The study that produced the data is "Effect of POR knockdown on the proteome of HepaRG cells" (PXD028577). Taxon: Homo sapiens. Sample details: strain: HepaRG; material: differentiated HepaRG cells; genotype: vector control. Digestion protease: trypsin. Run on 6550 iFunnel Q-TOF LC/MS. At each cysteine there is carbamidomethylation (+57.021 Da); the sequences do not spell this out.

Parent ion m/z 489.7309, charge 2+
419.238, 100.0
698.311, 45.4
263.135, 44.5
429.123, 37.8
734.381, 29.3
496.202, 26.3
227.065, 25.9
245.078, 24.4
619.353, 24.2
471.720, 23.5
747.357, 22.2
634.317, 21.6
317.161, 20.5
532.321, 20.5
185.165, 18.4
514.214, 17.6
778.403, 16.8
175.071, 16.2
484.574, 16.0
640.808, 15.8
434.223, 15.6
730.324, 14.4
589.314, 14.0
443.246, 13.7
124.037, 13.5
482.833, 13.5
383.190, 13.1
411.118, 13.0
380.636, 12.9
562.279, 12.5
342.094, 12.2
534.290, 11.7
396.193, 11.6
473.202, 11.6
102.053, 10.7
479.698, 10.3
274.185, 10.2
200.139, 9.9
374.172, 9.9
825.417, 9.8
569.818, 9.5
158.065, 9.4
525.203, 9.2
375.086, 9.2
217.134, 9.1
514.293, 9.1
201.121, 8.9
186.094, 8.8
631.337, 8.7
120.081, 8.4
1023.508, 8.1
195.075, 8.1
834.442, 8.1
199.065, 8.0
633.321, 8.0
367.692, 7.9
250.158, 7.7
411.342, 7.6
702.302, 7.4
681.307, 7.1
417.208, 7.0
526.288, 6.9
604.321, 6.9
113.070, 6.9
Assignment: EDQKM[+15.9949]SPK
Posterior probability: 60%
Interpreted peaks: 734.381 is y6, 367.692 is y6++, 245.078 is b2 +ED, 227.065 is b2-H2O